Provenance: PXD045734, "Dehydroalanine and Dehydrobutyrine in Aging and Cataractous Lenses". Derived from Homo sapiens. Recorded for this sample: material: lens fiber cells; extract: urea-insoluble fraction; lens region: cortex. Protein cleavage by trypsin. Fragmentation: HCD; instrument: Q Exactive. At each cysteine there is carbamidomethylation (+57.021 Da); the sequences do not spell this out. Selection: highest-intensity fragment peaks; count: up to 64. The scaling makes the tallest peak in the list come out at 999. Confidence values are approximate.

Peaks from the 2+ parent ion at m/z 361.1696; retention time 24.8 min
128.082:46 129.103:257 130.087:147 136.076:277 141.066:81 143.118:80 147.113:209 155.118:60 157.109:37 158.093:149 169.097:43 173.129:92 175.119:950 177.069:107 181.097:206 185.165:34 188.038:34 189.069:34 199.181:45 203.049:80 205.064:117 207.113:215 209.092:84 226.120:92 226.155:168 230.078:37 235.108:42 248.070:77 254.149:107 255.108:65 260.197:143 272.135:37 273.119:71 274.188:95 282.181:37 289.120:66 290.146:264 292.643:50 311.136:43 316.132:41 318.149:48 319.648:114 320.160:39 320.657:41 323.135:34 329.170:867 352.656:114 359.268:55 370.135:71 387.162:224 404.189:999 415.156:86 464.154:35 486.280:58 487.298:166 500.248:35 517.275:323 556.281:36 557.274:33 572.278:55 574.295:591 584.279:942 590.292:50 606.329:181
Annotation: {"y1+ +R": 175.119, "y2+ +N(deam)": 290.146, "y4+ +GG": 404.189, "y5+ +L": 517.275, "y6+ +G": 574.295, "b2+ +M(ox)G": 205.064, "b3+ +L": 318.149, "y1-H2O+": 157.109, "y1-NH3+": 158.093, "y2-H2O+": 272.135, "y2-NH3+": 273.119, "y4-NH3+": 387.162, "y5-NH3+": 500.248, "b2-CH4SO+": 141.066, "b3-CH4SO+": 254.149, "a2+": 177.069, "precursor-CH4SO++": 329.170, "precursor-NH3++": 352.656, "internal GGN(deam)": 230.078}
Top candidate: M(ox)GLGGN(deam)R
Confidence: 30%
Other contenders: M(ox)GLGN(deam)GR (25%); M(ox)GASSPR (5%)